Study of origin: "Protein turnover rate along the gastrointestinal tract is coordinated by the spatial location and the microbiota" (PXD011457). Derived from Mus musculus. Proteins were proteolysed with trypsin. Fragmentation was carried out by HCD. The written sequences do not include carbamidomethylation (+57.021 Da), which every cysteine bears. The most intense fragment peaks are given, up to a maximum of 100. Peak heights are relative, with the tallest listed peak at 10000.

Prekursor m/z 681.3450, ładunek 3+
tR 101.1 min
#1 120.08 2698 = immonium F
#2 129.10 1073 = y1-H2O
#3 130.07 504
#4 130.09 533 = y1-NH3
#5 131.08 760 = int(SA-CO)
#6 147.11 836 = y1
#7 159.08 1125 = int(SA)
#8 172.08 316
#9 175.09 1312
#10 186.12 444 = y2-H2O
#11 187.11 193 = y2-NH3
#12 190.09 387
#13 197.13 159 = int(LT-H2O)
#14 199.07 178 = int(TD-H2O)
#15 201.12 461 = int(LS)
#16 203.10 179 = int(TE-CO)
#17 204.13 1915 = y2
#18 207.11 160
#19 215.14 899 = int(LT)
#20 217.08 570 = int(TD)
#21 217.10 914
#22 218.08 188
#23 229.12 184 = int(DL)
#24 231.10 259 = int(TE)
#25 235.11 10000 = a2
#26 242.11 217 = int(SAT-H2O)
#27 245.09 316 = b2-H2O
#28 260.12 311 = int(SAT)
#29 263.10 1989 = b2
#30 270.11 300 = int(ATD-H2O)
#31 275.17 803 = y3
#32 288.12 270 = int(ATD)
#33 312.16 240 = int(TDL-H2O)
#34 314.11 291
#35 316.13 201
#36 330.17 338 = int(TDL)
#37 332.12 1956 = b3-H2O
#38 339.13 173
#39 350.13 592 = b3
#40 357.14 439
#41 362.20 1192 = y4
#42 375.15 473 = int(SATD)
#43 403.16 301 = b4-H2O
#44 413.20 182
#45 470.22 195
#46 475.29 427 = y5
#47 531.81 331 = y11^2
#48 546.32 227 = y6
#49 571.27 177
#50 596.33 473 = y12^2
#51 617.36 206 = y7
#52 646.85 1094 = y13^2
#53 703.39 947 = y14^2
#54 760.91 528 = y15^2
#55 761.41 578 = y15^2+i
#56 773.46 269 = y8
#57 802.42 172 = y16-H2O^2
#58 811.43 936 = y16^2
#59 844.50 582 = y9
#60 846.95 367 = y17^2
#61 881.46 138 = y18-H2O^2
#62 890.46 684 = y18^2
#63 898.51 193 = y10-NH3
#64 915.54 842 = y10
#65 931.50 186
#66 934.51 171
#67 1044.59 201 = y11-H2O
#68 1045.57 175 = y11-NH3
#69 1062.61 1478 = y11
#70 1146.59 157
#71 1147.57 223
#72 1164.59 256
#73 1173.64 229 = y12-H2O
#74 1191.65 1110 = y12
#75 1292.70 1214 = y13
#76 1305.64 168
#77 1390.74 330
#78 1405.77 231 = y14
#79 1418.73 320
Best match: DFSATDLTEFAARAALSAGK (prob. 0.99)
Modifications: none; Molecular formula: C89H140N24O31; Share of listed intensity explained: 86%; Bond coverage: 18 of 19; Organism: Mus musculus